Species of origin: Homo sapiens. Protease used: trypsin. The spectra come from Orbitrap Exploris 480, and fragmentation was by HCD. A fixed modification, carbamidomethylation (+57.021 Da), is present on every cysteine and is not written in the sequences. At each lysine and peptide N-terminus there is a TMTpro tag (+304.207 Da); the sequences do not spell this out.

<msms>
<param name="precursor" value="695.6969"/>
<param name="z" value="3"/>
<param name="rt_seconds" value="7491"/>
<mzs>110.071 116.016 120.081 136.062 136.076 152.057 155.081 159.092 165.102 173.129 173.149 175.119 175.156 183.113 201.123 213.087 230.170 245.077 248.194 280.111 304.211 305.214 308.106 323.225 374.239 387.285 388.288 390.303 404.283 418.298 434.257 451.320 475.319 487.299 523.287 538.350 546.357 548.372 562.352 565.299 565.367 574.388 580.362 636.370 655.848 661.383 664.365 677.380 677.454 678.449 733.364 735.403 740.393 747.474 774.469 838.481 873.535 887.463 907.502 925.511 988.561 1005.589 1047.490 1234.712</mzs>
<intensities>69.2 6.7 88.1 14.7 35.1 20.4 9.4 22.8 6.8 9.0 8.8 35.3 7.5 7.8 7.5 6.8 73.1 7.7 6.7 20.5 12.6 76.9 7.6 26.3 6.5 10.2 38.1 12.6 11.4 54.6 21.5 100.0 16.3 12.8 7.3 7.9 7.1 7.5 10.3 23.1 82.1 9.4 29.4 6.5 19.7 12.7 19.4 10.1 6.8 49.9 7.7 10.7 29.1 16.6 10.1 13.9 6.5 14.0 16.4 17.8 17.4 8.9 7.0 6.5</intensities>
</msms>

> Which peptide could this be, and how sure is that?
1. LFLCSICFCEK, probability 0.99

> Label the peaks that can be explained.
120.081: F immonium; 305.214: whole tag; 390.303: a1; 418.298: b1; 451.320: y1; 562.352: y2-H2O; 565.367: b2; 580.362: y2; 678.449: b3; 740.393: y3; 838.481: b4; 887.463: y4; 907.502: b5-H2O; 925.511: b5; 1047.490: y5

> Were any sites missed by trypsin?
The peptide contains none.

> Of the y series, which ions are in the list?
y1, y2, y3, y4 and y5.

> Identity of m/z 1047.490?
m/z 1047.490 is identified as y5, representing the last 5 residues (CFCEK), charge 1+.

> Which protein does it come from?
E3 ubiquitin-protein ligase RNF14 (RNF14, Q9UBS8), residues 217 to 227.